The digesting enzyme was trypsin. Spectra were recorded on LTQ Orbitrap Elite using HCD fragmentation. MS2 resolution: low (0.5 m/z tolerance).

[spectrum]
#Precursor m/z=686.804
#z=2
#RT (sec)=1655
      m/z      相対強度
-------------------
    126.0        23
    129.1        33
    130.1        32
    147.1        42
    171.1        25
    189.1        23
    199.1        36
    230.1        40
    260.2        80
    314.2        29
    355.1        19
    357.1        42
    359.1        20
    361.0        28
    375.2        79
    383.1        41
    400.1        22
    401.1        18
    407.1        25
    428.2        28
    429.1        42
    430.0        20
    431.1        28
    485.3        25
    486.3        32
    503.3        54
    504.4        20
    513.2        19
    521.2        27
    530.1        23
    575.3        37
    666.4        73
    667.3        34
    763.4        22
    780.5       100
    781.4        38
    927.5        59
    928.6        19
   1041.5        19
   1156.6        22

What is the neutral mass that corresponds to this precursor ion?
1371.593 Da. Working: subtract the proton mass 1.00728 from the m/z, then multiply by 2.

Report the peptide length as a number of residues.
The peptide has 11 residues.

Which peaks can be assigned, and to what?
147.1 y1+, 260.2 y2+, 375.2 y3+, 503.3 y4+, 666.4 y5+, 780.5 y6+, 927.5 y7+, 1041.5 y8+, 521.2 y8++, 1156.6 y9+, 129.1 y1-H2O+, 485.3 y4-H2O+, 486.3 y4-NH3+, 763.4 y6-NH3+, 199.1 b2-H2O+, 314.2 b3-H2O+, 428.2 b4-H2O+, 429.1 b4-NH3+, 575.3 b5-H2O+, 189.1 a2+, 504.4 y4+ iso1, 667.3 y5+ iso1, 781.4 y6+ iso1, 928.6 y7+ iso1

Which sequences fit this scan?
ESDNFNYQDLK
ID confidence: very high, 99%
Competing matches: nothing close

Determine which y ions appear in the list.
y1, y2, y3, y4, y5, y6, y7, y8 and y9.

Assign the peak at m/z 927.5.
The identity of the m/z 927.5 peak is y7+: the last 7 residues (FNYQDLK), charge 1+.

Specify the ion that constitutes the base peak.
m/z 780.5 = y6+; the last 6 residues (NYQDLK), charge 1+.